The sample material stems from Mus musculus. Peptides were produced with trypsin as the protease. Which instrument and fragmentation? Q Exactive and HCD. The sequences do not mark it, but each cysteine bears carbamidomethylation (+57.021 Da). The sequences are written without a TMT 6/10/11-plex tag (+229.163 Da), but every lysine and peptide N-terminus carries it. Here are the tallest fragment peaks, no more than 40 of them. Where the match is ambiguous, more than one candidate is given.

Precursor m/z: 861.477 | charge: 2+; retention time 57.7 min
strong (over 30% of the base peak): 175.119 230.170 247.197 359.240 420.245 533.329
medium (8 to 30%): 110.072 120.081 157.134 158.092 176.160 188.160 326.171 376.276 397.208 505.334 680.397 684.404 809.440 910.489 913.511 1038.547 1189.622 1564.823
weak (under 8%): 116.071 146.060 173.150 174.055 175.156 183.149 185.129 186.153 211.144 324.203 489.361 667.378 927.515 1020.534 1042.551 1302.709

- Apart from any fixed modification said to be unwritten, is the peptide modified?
  Yes. What should be reported: oxidation to kynurenine on W1.

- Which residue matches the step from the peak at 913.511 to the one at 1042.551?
  The peaks are 129.040 apart, matching glutamate (E) with residue mass 129.043.

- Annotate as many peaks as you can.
  y1 +R (175.119); y3 +AI (359.240); y6 +PLD (684.404); y8 +TQ (913.511); y9 +E (1042.551); y10 +F (1189.622); y11 +I (1302.709); b1 +W(kyn) (420.245); b2 +I (533.329); b3 +F (680.397); b4 +E (809.440); b5 +T (910.489); b6 +Q (1038.547); y1-NH3 (158.092); y6-NH3 (667.378); b6-H2O (1020.534); a2 (505.334); int(AI-CO) (157.134); int(PL-CO) (183.149); int(AI) (185.129); int(PL) (211.144); int(PLD) (326.171); int(PLDA) (397.208); immonium F (120.081); cleaved tag (230.170)

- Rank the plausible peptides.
  W(kyn)IFETQPLDAIR, probable

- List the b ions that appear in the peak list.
  b1, b2, b3, b4, b5 and b6.

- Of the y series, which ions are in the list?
  y1, y3, y6, y8, y9, y10 and y11.